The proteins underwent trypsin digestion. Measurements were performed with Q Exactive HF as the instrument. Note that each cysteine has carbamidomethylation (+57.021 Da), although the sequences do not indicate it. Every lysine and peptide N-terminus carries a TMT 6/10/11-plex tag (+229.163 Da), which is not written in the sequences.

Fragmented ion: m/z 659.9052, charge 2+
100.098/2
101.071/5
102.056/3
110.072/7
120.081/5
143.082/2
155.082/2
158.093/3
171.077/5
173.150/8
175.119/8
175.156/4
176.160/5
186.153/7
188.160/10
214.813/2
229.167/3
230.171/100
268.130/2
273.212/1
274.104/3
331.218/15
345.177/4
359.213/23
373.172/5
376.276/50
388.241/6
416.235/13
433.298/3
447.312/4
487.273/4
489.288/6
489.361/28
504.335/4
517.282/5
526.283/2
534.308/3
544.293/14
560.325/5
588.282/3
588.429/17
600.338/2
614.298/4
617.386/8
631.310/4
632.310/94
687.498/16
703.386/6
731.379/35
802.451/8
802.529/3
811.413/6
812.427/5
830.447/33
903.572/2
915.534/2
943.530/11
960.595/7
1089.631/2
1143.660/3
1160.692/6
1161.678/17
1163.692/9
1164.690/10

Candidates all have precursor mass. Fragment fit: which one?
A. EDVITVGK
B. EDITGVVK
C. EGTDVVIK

C, EGTDVVIK. Matched b and y fragment ions: 5 for A, 4 for B and 14 for C.

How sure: confident, 99%
Identified fragments: 376.276 = y1, 489.361 = y2, 588.429 = y3, 687.498 = y4, 802.529 = y5, 903.572 = y6, 960.595 = y7, 359.213 = b1, 416.235 = b2, 517.282 = b3, 632.310 = b4, 731.379 = b5, 830.447 = b6, 943.530 = b7, 614.298 = b4-H2O, 331.218 = a1, 388.241 = a2, 489.288 = a3, 703.386 = a5, 802.451 = a6, 915.534 = a7, 274.104 = int(GTD), 373.172 = int(GTDV), 102.056 = imm. E, 230.171 = tag ion